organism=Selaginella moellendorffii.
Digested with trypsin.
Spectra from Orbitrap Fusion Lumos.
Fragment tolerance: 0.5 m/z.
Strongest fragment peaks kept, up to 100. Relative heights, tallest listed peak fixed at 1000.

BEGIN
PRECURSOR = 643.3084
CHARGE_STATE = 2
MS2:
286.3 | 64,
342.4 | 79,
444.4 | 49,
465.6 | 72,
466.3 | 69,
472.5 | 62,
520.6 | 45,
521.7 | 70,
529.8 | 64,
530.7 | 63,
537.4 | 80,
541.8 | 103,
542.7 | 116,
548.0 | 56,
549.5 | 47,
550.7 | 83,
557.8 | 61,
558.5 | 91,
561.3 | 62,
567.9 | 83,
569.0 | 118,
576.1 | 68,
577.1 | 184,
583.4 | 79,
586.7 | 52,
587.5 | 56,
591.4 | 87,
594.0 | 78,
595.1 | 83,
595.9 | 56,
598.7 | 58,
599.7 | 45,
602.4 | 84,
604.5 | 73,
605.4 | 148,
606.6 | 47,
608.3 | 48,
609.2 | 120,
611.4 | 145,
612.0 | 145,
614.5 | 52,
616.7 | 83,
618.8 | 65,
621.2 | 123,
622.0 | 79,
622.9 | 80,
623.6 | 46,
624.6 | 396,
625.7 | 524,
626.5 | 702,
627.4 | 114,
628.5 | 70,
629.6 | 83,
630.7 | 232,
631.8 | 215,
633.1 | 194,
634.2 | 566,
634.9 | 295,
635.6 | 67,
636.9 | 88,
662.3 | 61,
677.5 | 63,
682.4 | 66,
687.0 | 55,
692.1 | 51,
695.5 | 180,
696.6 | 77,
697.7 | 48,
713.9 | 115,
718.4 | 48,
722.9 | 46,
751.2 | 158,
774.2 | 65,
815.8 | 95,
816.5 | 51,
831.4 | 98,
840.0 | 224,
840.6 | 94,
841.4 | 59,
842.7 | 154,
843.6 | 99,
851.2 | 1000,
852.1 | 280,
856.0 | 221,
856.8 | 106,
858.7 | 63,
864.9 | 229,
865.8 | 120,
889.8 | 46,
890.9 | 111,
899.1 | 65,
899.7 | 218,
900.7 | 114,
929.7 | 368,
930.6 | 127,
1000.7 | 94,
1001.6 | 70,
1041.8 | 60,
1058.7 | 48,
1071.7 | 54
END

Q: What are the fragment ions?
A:
y5 537.4
y6 624.6
y7 695.5
y8 842.7
y9 929.7
y10 1000.7
y11^2+ 558.5
b3 286.3
b5 444.4
b6 591.4
y7-18 677.5
precursor-18^2+ 634.2
y7 iso1 696.6
y8 iso1 843.6
y9 iso1 930.6
y10 iso1 1001.6

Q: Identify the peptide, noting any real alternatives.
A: LGDASM[+15.9949]ASAFTAK, almost certain

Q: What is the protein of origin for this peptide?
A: Cation-transporting ATPase (SELMODRAFT_187116, D8TBK6), residues 848 to 860; number of other genes with the same peptide: 1.

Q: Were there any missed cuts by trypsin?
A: Missed sites: 0.